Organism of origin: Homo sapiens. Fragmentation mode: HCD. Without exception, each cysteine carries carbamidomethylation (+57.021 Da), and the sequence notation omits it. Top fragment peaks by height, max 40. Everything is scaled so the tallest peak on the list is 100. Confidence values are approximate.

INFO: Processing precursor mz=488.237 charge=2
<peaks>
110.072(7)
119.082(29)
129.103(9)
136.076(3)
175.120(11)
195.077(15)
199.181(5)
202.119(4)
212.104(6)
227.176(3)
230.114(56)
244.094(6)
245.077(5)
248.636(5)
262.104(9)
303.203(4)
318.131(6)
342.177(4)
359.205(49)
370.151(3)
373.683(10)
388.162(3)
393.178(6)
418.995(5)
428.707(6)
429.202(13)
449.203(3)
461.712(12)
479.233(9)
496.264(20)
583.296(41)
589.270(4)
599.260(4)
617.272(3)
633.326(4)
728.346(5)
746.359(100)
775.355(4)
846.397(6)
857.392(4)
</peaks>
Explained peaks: 175.120 (y_1+ +R), 359.205 (y_3+ +PS), 496.264 (y_4+ +H), 248.636 (y_4++), 583.296 (y_5+ +S), 746.359 (y_6+ +Y), 373.683 (y_6++), 230.114 (b_2+ +TQ), 393.178 (b_3+ +Y), 617.272 (b_5+ +SH), 342.177 (y_3-NH3+), 728.346 (y_6-H2O+), 857.392 (y_7-NH3+), 428.707 (y_7-H2O++), 429.202 (y_7-NH3++), 212.104 (b_2-H2O+), 599.260 (b_5-H2O+), 202.119 (a_2+), 589.270 (a_5+), 479.233 (p-H2O++), 370.151 (int YSH-H2O), 388.162 (int YSH), 110.072 (Imm-H), 136.076 (Imm-Y)
Putative IDs: {"TQYSHPSR": "99%"}
Formula: C41H62N14O14
Matched intensity: 75%
Cleavages seen: 5 of 7
Protein match: Cyclic nucleotide-gated channel alpha-3 (CNGA3, Q16281)
Organism: Homo sapiens